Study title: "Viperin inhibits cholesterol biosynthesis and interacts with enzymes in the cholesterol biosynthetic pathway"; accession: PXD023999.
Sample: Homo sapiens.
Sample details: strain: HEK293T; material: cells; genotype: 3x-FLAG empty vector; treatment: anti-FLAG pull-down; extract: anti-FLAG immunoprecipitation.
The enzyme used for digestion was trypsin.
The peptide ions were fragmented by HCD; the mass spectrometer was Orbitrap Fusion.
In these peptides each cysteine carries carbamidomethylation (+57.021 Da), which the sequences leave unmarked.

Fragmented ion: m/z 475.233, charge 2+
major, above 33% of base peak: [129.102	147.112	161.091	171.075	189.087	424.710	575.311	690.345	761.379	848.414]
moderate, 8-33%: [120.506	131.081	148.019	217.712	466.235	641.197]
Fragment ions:
y1-H2O 129.102
y1 147.112
a2 161.091
b2-H2O 171.075
b2 189.087
y8^2+ 424.710
prec-H2O^2+ 466.235
y5 575.311
y6 690.345
y7 761.379
y8 848.414
Putative peptide: TSADGNEKK
Reliability: 0.99
Modified residues: none
Formula: C37H64N12O17
Matched intensity: 82%
Bonds covered: 5 of 8
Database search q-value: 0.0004
Measured neutral mass: 948.451 Da